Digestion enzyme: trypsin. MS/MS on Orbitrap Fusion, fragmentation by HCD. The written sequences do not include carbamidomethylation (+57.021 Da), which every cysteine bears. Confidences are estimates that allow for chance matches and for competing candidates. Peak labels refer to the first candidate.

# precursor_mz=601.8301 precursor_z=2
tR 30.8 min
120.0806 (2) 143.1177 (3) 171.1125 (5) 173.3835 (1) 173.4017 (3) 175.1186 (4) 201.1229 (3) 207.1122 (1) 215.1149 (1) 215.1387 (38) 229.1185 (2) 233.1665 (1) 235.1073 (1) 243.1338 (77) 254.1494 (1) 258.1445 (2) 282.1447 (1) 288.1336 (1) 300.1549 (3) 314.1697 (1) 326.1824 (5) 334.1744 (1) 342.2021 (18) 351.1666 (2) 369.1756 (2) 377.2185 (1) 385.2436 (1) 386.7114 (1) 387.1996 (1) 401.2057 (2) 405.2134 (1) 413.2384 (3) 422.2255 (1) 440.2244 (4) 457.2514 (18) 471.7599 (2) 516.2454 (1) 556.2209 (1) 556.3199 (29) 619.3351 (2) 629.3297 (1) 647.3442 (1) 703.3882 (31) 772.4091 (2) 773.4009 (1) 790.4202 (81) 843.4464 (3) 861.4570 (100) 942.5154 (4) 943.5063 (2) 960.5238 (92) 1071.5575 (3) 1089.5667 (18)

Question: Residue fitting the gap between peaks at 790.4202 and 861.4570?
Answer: The difference is 71.0368, which corresponds to alanine (A), residue mass 71.0371.

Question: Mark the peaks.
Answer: 861.4570 = y8 | 960.5238 = y9 | 790.4202 = y7 | 243.1338 = b2 | 215.1387 = a2 | 703.3882 = y6 | 556.3199 = y5 | 342.2021 = b3 | 1089.5667 = y10 | 457.2514 = y4 | 326.1824 = y3-NH3 | 171.1125 = internal-VA | 942.5154 = y9-H2O | 175.1186 = y1 | 440.2244 = y4-NH3 | 843.4464 = y8-H2O | 143.1177 = internal-VA-CO | 201.1229 = internal-EV-CO | 1071.5575 = y10-H2O | 413.2384 = b4 | 300.1549 = internal-EVA | 120.0806 = Imm-F | 471.7599 = y9-H2O++ | 229.1185 = internal-EV | 258.1445 = internal-VAS | 772.4091 = y7-H2O | 943.5063 = y9-NH3 | 387.1996 = y7-NH3++ | 282.1447 = internal-EVA-H2O | 386.7114 = y7-H2O++ | 629.3297 = b6-H2O | 207.1122 = internal-SF-CO | 773.4009 = y7-NH3 | 422.2255 = y8-H2O++ | 235.1073 = internal-SF | 405.2134 = internal-VASF | 385.2436 = a4 | 334.1744 = internal-SFV | 647.3442 = b6

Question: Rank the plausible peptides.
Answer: IEVASFVNPAR
Certainty: very strong, 99%
Runners-up: none